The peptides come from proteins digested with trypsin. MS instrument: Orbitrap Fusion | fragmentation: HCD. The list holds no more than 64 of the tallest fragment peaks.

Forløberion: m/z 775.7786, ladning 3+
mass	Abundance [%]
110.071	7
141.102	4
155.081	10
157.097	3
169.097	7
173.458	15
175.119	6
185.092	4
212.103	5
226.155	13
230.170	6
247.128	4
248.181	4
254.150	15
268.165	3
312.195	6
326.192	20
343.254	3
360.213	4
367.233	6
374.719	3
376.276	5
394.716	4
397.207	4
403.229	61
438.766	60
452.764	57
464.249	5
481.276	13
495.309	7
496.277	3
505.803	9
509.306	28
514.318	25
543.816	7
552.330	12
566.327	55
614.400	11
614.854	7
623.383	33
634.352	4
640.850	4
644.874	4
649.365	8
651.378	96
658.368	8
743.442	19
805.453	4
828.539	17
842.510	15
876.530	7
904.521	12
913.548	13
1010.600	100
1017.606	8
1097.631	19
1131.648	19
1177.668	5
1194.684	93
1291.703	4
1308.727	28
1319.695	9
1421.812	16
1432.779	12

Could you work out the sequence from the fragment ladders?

The precursor at m/z 775.7786, charge 3+, has a neutral mass of 2324.314 Da.

From a start of water plus a proton (19.018), the y ions read from the C-terminal end:
y1 175.119: +156.101 = R
y(n) 614.400: +439.281 = unidentified residues
y(n) 743.442: +129.042 = E
y(n) 842.510: +99.068 = V
y(n) 913.548: +71.038 = A
y(n) 1010.600: +97.052 = P
y(n) 1097.631: +87.031 = S
y(n) 1194.684: +97.053 = P
y(n) 1308.727: +114.043 = N
y(n) 1421.812: +113.085 = L/I
Last y -> MH+ (whole peptide): 903.51 = unidentified residues

Start at 1.007 (a proton) and follow the b series from the N-terminus:
b1 343.254: +342.247 = L/I with the terminal +229.16
b3 514.318: +171.064 = a gap, perhaps G + N
b4 651.378: +137.060 = H
b6 805.453: +154.075 = a gap, perhaps G + P
b7 904.521: +99.068 = V
b8 1017.606: +113.085 = L/I
b9 1131.648: +114.042 = N

Putting the steps together: [TMT6plex]-L{171.064}H{154.075}VLNPSPAVE{439.281}R. This is not a full sequence. L stands for leucine or isoleucine, which have the same mass.

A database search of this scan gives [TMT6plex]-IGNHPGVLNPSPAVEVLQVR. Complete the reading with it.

The gap of 171.064 is GN, calculated 171.064.
The gap of 154.075 is PG, calculated 154.074.
The gap of 439.281 is VLQV, calculated 439.279.
Total: 2324.317 Da calculated, 2324.314 Da from the precursor.

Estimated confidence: 0.99
Assigned peaks:
* 175.119 = y_1
* 614.400 = y_5
* 743.442 = y_6
* 842.510 = y_7
* 913.548 = y_8
* 1010.600 = y_9
* 505.803 = y_9^2
* 1097.631 = y_10
* 1194.684 = y_11
* 1308.727 = y_12
* 1421.812 = y_13
* 343.254 = b_1
* 514.318 = b_3
* 651.378 = b_4
* 326.192 = b_4^2
* 374.719 = b_5^2
* 805.453 = b_6
* 403.229 = b_6^2
* 904.521 = b_7
* 452.764 = b_7^2
* 1017.606 = b_8
* 509.306 = b_8^2
* 1131.648 = b_9
* 566.327 = b_9^2
* 614.854 = b_10^2
* 658.368 = b_11^2
* 1177.668 = y_11-17
* 1291.703 = y_12-17
* 634.352 = b_4-17
* 394.716 = b_6-17^2
* 649.365 = b_11-18^2
* 623.383 = a_4
* 876.530 = a_7
* 141.102 = internal-PA-28
* 155.081 = internal-PG
* 157.097 = internal-GV
* 169.097 = internal-PA
* 185.092 = internal-PS
* 212.103 = internal-NP
* 254.150 = internal-PGV
* 268.165 = internal-PAV
* 367.233 = internal-PGVL
* 397.207 = internal-PAVE
* 481.276 = internal-PGVLN
* 496.277 = internal-PAVEV
* 110.071 = H immonium
* 230.170 = whole tag